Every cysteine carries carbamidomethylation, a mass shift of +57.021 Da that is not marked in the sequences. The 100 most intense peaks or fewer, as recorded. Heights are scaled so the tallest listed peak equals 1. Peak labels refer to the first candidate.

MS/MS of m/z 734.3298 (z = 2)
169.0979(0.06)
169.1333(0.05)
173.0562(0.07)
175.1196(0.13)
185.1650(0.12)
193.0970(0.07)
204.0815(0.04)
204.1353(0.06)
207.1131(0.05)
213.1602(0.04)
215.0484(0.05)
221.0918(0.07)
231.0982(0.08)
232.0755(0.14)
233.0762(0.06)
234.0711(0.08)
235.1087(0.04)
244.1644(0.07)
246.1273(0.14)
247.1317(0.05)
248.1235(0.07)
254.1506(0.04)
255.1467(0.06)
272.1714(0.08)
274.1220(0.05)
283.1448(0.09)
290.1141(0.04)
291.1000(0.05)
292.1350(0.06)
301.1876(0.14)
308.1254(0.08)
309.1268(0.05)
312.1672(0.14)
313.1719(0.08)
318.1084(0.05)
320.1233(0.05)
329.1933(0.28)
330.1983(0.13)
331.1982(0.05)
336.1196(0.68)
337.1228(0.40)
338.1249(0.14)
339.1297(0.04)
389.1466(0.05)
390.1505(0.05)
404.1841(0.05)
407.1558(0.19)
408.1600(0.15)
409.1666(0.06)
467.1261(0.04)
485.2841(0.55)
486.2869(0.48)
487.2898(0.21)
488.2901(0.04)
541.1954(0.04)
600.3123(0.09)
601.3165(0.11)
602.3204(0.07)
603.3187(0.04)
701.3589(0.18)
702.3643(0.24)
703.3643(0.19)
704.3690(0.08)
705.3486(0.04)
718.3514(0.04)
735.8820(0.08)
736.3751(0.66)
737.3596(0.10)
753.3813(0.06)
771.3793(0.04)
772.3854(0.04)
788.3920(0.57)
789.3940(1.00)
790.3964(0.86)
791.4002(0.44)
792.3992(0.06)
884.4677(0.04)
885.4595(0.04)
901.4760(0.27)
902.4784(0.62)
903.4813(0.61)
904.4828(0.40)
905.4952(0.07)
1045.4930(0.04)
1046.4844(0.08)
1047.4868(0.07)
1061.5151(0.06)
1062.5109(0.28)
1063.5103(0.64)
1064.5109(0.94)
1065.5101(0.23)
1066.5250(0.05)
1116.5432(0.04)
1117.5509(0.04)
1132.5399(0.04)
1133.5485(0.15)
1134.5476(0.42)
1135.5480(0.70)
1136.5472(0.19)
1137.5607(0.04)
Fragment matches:
- 173.0562: b2
- 175.1196: y1
- 254.1506: internal-VGP
- 255.1467: y2-17
- 272.1714: y2
- 308.1254: a3
- 312.1672: y3-17
- 318.1084: b3-18
- 329.1933: y3
- 330.1983: y3 iso1
- 331.1982: y3 iso2
- 336.1196: b3
- 389.1466: b4-18
- 407.1558: b4
- 485.2841: y5
- 600.3123: y6
- 701.3589: y7
- 788.3920: y8
- 901.4760: y9
- 1061.5151: y10
- 1132.5399: y11
Suggested sequence: DGYACLSTDGVGPR
Confidence: near certain
Alternatives: none close
Elemental formula: C60H94N18O23S
Calculated monoisotopic mass: 1466.6460 Da
Precursor error: -0.6 ppm
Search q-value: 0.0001
Taxon: Bombyx mori
Stretches of unproven order: D1-G2, G10-V11

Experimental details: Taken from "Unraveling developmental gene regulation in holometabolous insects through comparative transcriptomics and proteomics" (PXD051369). Species of origin: Bombyx mori. Sample details: material: whole animal; time: egg, freshly laid (white); stage: egg. For digestion, trypsin was used. The mass spectrometer used was Orbitrap Exploris 480, with HCD as the fragmentation method.